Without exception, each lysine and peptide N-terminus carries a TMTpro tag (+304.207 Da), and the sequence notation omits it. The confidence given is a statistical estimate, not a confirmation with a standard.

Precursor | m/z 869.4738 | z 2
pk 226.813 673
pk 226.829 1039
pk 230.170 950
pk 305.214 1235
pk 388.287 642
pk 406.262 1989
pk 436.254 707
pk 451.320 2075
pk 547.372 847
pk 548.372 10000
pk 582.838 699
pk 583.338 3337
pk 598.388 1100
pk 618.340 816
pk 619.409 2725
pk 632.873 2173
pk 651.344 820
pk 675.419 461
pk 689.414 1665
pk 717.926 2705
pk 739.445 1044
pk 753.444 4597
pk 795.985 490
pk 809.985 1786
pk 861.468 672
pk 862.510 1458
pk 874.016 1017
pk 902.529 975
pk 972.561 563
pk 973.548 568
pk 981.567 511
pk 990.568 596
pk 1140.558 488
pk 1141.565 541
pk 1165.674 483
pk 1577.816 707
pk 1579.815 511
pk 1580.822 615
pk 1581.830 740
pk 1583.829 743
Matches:
  MTNINFDFK	probable, 90%
Modified residues: only the fixed ones
Elemental formula: C67[13C]14H126N14[15N]4O21S
Theoretical neutral mass: 1736.9417 Da
Mass error: -5.0 ppm
Bonds covered: 4 of 8
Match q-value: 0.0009
Order taken from the database: T2-N3, I4-D7
Explained peaks: 451.320: y1; 305.214: cleaved tag; 598.388: y2; 651.344: b3; 436.254: b1; 1141.565: b7 13C; 1140.558: b7
Further peaks fit a co-eluting peptide: TPDKDVIGAIQGWAPK, charge 3, m/z 870.18; its peaks: 548.372: y2; 618.340: b3; 619.409: y3; 862.510: y5; 990.568: y6; 1165.674: b5

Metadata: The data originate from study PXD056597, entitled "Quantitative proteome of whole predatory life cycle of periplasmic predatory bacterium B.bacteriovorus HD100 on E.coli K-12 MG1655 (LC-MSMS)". Source species: Bdellovibrio bacteriovorus HD100. Sample conditions: strain: HD100 and K-12 MG1655; material: cell pellet; genotype: wild type; medium: Ca/HEPES buffer. The digesting enzyme was trypsin. What were the spectra measured on? Orbitrap Fusion Lumos.